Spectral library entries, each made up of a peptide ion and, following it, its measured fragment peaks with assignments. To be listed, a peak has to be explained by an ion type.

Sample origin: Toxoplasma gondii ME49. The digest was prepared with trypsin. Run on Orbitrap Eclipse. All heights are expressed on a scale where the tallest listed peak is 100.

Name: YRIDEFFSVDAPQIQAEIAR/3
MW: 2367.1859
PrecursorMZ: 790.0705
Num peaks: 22
120.08 37 imm F
136.08 13 imm Y
175.12 17 y1
226.12 23 internal PQ
302.13 11 internal SVD
504.78 11 y9-NH3 2+
513.29 48 y9 2+
559.32 25 y5
677.33 12 b5
687.38 31 y6
800.47 40 y7
824.39 25 b6
911.48 10 y8-NH3
928.54 18 y8
971.46 24 b7
1025.58 100 y9
1040.49 16 b8-H2O
1058.50 19 b8
1096.61 13 y10
1211.64 22 y11
1272.59 49 b10
1343.62 38 b11
Conf.: almost certain, 99%

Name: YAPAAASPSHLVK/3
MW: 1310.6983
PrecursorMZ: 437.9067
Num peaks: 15
110.07 32 imm H
129.10 100 y1-H2O
130.09 20 y1-NH3
136.08 75 imm Y
147.11 34 y1
207.11 46 a2
235.11 11 b2
240.13 19 internal APA
340.71 11 y6 2+
496.33 8 y4
680.41 32 y6
767.44 17 y7
838.48 14 y8
909.52 14 y9
980.55 13 y10
Conf.: almost certain, 99%

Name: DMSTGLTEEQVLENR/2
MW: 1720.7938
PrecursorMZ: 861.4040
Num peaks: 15
175.12 21 y1
219.08 30 a2
247.08 15 b2
289.16 17 y2
316.10 12 b3-H2O
418.21 20 y3
531.29 32 y4
630.36 14 y5
758.42 22 y6
887.46 30 y7
1016.51 41 y8
1117.55 100 y9
1230.64 30 y10
1287.66 50 y11
1388.71 26 y12
Conf.: almost certain, 99%

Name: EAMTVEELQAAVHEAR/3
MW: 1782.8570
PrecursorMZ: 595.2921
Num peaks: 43
104.05 19 imm M
110.07 7 imm H
173.09 32 a2
173.13 32 internal TV-CO
175.12 17 y1
183.08 21 b2-H2O
183.11 12 internal TV-H2O
201.09 37 b2
201.12 23 internal TV
215.08 16 internal MT-H2O
229.12 23 internal VE
231.10 8 internal EE-CO
233.10 10 internal MT
241.08 10 internal EE-H2O
242.15 12 internal LQ
246.16 22 y2
259.09 18 internal EE
314.12 23 b3-H2O
330.17 8 internal TVE
358.16 13 internal VEE
375.20 15 y3
377.20 11 y7 2+
415.17 36 b4-H2O
432.23 7 y8-H2O 2+
432.72 16 y8-NH3 2+
441.23 7 y8 2+
497.78 20 y9 2+
512.26 55 y4
562.30 18 y10 2+
611.33 41 y5
617.82 24 y11-H2O 2+
618.31 12 y11-NH3 2+
626.82 62 y11 2+
676.36 28 y12 2+
682.37 61 y6
726.88 37 y13 2+
753.40 100 y7
792.40 9 y14 2+
864.43 9 y8-NH3
881.46 81 y8
994.54 33 y9
1123.58 26 y10
1252.63 27 y11
Conf.: almost certain, 99%